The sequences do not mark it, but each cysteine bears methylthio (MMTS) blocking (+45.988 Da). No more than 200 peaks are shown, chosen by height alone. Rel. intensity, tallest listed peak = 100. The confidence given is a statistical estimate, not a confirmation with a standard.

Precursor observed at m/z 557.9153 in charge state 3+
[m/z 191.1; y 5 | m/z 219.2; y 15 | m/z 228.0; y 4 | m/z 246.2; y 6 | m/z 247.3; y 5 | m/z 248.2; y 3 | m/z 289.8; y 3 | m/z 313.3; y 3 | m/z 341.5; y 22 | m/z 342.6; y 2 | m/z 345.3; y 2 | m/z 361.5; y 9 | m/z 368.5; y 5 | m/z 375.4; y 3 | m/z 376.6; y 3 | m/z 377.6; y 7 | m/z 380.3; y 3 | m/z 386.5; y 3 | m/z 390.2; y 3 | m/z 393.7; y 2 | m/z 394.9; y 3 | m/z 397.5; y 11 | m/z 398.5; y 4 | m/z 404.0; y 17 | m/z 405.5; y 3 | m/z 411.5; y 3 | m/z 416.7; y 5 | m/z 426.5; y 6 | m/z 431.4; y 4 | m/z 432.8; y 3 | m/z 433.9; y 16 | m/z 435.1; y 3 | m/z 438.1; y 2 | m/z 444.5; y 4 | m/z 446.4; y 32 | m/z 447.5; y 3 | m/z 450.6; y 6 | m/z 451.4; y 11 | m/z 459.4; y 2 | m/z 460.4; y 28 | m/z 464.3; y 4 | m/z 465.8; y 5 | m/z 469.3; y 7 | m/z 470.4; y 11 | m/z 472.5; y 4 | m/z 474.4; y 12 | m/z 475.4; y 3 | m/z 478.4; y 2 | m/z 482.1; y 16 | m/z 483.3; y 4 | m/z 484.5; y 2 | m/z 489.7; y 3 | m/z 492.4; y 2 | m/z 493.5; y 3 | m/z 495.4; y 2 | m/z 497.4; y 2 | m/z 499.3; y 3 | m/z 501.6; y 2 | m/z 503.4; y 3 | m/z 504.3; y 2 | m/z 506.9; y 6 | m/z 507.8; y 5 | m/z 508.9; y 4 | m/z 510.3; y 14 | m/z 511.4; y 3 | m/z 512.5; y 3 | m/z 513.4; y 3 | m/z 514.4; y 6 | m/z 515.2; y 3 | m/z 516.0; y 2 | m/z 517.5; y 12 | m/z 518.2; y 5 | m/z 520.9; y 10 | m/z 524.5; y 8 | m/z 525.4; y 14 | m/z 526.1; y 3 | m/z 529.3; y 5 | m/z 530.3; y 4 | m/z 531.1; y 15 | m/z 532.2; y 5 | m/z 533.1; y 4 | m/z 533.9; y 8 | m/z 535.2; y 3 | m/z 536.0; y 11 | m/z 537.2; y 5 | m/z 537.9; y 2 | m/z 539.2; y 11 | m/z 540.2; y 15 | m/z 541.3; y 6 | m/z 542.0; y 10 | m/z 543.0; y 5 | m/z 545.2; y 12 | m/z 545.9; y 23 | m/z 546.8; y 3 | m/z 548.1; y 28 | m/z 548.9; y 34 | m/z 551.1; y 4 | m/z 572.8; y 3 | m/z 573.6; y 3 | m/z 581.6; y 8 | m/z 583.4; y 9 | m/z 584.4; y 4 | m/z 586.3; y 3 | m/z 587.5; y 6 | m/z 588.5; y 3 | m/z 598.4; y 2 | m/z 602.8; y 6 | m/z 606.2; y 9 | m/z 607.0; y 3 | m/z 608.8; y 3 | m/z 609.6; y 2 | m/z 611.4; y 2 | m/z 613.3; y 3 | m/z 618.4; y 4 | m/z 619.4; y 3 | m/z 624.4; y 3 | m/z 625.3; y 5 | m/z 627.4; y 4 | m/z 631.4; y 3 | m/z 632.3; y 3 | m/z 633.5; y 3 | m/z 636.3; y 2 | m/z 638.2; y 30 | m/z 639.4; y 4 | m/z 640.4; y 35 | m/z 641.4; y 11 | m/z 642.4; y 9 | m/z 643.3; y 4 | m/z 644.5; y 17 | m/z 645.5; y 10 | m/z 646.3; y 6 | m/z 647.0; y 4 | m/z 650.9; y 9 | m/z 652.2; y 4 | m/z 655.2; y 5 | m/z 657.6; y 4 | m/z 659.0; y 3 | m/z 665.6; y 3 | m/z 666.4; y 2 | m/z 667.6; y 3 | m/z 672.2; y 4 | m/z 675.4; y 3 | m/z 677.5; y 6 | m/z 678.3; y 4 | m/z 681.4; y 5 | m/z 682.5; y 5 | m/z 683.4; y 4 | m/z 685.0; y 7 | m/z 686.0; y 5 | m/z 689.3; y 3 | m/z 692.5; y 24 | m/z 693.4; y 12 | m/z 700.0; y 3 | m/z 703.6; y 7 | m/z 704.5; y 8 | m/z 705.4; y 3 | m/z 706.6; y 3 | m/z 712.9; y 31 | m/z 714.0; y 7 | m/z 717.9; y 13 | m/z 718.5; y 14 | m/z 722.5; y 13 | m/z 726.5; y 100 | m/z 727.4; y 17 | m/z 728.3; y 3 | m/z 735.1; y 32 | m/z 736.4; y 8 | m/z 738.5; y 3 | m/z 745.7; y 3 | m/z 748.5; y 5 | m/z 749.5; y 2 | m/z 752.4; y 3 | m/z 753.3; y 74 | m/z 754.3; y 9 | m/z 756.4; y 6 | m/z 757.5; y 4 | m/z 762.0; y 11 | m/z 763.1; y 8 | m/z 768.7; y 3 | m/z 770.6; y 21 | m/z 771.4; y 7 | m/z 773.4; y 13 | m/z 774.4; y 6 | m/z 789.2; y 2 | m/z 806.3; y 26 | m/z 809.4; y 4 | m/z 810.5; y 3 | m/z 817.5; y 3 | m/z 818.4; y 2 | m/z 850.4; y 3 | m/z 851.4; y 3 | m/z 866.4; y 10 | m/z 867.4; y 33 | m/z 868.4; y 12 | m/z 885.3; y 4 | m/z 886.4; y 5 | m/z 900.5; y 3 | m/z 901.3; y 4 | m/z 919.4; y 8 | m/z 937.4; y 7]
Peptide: CSNRVEAIDQICTK - 99%
Modifications: only the fixed ones | Molecular formula: C65H114N20O23S4 | Protein: Uncharacterized protein (BEMITA_LOCUS1867, A0A9P0C8R1) | Position in protein: 137-150 | Species: Bemisia tabaci
Peak identities: 510.3 [y4], 638.2 [y5], 753.3 [y6], 866.4 [y7], 433.9 [y7 2+], 937.4 [y8], 583.4 [y10 2+], 718.5 [y12 2+], 762.0 [y13 2+], 606.2 [b5], 735.1 [b6], 806.3 [b7], 919.4 [b8], 581.6 [b10 2+], 712.9 [b12 2+], 460.4 [b8 2+ or y8-H2O 2+], 511.4 [y4 M+1], 639.4 [y5 M+1], 754.3 [y6 M+1]

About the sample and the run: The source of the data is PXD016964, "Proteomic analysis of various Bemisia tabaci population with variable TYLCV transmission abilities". The material is from Bemisia tabaci. Sample details: material: whole adult insects; medium: cotton seedlings. The sample was digested using trypsin. MS/MS acquired on LTQ Orbitrap Velos. Expect fragment mass errors of up to 0.5 m/z.